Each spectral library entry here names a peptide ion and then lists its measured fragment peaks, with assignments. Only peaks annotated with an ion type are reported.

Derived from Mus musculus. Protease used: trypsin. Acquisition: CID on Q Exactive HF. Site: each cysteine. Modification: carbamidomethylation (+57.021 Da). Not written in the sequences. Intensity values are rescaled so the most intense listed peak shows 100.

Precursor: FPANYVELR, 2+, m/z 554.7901
961.510 | 77 <y8>
944.486 | 8 <y8-NH3>
864.459 | 100 <y7>
847.430 | 10 <y7-NH3>
793.421 | 75 <y6>
776.393 | 4 <y6-NH3>
679.378 | 36 <y5>
674.314 | 2 <internal PANYVE>
593.277 | 2 <b5>
565.281 | 4 <a5>
516.315 | 13 <y4>
499.286 | 2 <y4-NH3>
417.243 | 15 <y3>
392.181 | 3 <internal YVE>
288.203 | 6 <y2>
283.143 | 9 <internal PAN>
245.130 | 3 <b2>
Probability: 99%